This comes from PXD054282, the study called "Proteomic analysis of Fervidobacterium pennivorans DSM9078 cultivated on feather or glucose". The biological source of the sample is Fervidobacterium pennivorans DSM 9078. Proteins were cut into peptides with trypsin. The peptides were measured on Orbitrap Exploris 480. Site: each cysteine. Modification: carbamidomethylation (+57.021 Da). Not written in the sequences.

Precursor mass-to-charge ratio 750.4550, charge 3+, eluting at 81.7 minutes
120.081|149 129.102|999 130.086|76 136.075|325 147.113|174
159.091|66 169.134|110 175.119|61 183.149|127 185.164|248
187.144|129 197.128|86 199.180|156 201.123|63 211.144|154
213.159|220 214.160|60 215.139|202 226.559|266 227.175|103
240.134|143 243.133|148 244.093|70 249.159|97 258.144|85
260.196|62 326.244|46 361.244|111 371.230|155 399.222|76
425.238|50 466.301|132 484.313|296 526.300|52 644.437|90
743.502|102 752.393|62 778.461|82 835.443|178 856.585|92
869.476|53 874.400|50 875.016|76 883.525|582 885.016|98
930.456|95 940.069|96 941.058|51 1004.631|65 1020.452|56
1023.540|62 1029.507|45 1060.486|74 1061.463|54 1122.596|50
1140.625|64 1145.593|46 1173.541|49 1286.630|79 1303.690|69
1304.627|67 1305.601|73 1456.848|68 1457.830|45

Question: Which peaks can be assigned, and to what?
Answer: 129.102 y1-H2O, 130.086 y1-NH3, 147.113 y1, 215.139 a2, 243.133 b2, 260.196 y2, 361.244 y3, 371.230 b3, 425.238 int. PLVD, 466.301 b4-H2O, 484.313 b4, 644.437 y6, 743.502 y7, 778.461 y14++, 856.585 y8, 875.016 y16-NH3++, 883.525 y16++, 940.069 y17++, 1456.848 y13

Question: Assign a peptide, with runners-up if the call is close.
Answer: IEKLPLVDENNKLVGLITIK, 99%

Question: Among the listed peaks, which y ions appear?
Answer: y1, y2, y3, y6, y7, y8, y13, y14, y16 and y17.